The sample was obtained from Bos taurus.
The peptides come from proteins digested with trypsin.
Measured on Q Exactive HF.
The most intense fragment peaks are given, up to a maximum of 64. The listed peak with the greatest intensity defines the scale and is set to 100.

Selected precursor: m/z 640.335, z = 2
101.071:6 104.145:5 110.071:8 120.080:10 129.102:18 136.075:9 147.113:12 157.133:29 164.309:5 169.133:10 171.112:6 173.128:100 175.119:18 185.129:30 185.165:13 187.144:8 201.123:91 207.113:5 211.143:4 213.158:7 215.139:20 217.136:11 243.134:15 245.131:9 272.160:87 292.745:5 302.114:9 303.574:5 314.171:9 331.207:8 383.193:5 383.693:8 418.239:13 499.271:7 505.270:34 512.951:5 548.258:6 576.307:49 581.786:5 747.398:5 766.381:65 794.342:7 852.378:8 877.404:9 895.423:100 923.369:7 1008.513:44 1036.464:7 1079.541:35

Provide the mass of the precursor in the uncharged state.
M = (m/z − 1.00728) × 2 = 1278.655 Da.

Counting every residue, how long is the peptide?
12 residues.

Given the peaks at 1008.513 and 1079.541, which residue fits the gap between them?
With a residue mass of 71.037, alanine (A) matches the gap of 71.028.

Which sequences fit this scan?
SLALEW[Trp->Kynurenin]ASSGVR, 0.90

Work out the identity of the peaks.
157.133,internal LA-CO
173.128,a2+
175.119,y1+
185.129,internal LA
201.123,b2+
215.139,internal LE-CO
243.134,internal LE
272.160,b3+
314.171,internal ALE
331.207,y3+
383.693,y7++
418.239,y4+
505.270,y5+
576.307,y6+
766.381,y7+
877.404,y8-H2O+
895.423,y8+
1008.513,y9+
1079.541,y10+

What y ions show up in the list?
y1, y3, y4, y5, y6, y7, y8, y9 and y10.